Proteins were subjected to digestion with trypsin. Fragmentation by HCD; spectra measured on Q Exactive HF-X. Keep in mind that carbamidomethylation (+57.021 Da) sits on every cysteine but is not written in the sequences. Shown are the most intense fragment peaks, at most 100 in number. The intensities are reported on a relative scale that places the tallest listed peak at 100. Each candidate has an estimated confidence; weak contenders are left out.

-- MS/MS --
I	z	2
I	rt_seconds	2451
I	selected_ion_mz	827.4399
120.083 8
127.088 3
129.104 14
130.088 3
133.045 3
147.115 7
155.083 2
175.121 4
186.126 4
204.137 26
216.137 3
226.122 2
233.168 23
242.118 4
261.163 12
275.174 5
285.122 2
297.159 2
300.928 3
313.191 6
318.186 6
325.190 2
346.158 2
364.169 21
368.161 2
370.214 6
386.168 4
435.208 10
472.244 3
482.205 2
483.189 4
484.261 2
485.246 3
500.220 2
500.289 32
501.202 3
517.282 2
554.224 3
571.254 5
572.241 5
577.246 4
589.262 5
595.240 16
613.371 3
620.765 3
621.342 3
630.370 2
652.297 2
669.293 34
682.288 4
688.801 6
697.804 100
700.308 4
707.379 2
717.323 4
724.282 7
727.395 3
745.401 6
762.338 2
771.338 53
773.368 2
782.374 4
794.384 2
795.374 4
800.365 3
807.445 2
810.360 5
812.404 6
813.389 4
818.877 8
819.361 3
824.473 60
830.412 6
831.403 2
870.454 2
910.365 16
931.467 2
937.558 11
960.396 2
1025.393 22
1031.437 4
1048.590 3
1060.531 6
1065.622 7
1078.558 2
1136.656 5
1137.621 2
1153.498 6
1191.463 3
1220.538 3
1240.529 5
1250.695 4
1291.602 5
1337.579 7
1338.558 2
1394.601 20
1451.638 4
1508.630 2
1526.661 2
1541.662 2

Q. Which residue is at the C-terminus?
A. Lysine (K)

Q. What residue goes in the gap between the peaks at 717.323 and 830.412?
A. A gap of 113.089 fits leucine or isoleucine (L/I), residue mass 113.084.

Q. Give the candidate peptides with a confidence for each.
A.
* SGTGTNAQIPNLPQAGK	99%

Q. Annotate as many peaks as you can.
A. 147.115 [y1+] | 204.137 [y2+] | 275.174 [y3+] | 500.289 [y5+] | 613.371 [y6+] | 824.473 [y8+] | 937.558 [y9+] | 1065.622 [y10+] | 1136.656 [y11+] | 1250.695 [y12+] | 589.262 [b7+] | 717.323 [b8+] | 830.412 [b9+] | 129.104 [y1-H2O+] | 130.088 [y1-NH3+] | 186.126 [y2-H2O+] | 807.445 [y8-NH3+] | 1048.590 [y10-NH3+] | 285.122 [b4-H2O+] | 386.168 [b5-H2O+] | 500.220 [b6-H2O+] | 501.202 [b6-NH3+] | 571.254 [b7-H2O+] | 572.241 [b7-NH3+] | 700.308 [b8-NH3+] | 812.404 [b9-H2O+] | 813.389 [b9-NH3+] | 297.159 [internal PQA] | 313.191 [internal AQI] | 325.190 [internal IPN] | 621.342 [internal PNLPQA]

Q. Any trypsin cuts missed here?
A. No.